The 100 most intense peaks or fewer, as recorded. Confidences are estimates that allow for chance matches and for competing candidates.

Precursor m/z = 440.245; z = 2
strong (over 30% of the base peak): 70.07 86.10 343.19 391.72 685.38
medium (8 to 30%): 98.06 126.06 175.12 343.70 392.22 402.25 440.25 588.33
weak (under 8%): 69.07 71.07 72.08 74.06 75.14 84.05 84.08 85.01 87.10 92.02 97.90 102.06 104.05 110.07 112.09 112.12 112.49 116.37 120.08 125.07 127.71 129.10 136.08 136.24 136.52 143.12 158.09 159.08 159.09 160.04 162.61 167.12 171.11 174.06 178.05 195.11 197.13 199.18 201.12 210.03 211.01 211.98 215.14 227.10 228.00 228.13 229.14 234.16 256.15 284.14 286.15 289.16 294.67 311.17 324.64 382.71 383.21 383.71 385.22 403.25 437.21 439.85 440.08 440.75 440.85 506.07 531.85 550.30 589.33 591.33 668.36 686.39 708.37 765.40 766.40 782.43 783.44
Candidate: PPPWLNR (99%)
PTMs: none | Formula: C42H62N12O9 | Theoretical neutral mass: 878.4763 Da | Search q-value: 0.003 | Measured neutral mass: 878.475 Da | Peptide ends: one end was not made by the enzyme | Order not shown by the fragments: none
Peak assignments: imm(P) at 70.07 | imm(P) 13C at 71.07 | imm(L/I) at 86.10 | imm(L/I) 13C at 87.10 | imm(R-NH3) at 112.09 | y1-NH3 at 158.09 | imm(W) at 159.09 | a2 at 167.12 | y1 at 175.12 | b2 at 195.11 | int(LN) at 228.13 | int(PW-CO) at 256.15 | int(PW) at 284.14 | y4-NH3^2 at 286.15 | y2 at 289.16 | y4^2 at 294.67 | y5^2 at 343.19 | y5^2 13C at 343.70 | y6-NH3^2 at 383.21 | y3-NH3 at 385.22 | y6^2 at 391.72 | y6^2 13C at 392.22 | y3 at 402.25 | y3 13C at 403.25 | precursor^2 at 440.25 | precursor^2 13C at 440.75 | y4 at 588.33 | y4 13C at 589.33 | b5 at 591.33 | y5 at 685.38 | y5 13C at 686.39 | y6 at 782.43 | y6 13C at 783.44

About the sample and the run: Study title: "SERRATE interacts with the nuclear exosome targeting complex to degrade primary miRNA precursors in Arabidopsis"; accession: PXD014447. The sample was obtained from Arabidopsis thaliana. Peptides were produced with trypsin as the protease. The data come from Q Exactive.